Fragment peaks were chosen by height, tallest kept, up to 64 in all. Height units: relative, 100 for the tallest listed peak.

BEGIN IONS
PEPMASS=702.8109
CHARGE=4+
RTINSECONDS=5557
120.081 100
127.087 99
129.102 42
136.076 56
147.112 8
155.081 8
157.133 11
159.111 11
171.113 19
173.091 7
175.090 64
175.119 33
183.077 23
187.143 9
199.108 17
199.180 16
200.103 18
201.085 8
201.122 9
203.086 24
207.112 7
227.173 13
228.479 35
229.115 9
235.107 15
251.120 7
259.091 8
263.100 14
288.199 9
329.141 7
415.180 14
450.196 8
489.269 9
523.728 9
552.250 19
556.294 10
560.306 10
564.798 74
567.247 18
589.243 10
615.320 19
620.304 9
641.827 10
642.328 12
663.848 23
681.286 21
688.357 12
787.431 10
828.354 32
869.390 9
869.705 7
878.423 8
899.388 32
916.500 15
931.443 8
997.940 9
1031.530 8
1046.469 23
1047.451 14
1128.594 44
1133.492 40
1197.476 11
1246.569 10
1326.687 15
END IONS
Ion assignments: 175.119 is y1+ +R, 415.180 is y3+ +CH, 552.250 is y4+ +H, 681.286 is y5+ +E, 828.354 is y6+ +F, 899.388 is y7+ +A, 450.196 is y7++, 1046.469 is y8+ +F, 523.728 is y8++, 1133.492 is y9+ +S, 567.247 is y9++, 1246.569 is y10+ +L, 869.390 is y21+++, 203.086 is b2+ +AM, 175.090 is a2+, 329.141 is int QAE, 120.081 is imm F, 136.076 is imm Y
Assignment: AMFDSDFKQAEEYLSFAFEHCHR - probable, 90%
Molecular formula: C126H174N32O38S2
Theoretical neutral mass: 2807.2108 Da
Mass error: +1.3 ppm
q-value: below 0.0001
Protein's organism: Homo sapiens
Stretches of unproven order: A1-M2, F3-Y13, C21-H22

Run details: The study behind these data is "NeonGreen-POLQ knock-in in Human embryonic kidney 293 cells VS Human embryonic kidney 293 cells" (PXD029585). The sample was sourced from Homo sapiens. Experimental condition: strain: HEK-293T; material: nuclear extract; extract: mNeonGreen-Trap immunoprecipitation. Proteins were proteolysed with trypsin. Fragment spectra were generated by HCD and measured on Orbitrap Exploris 480.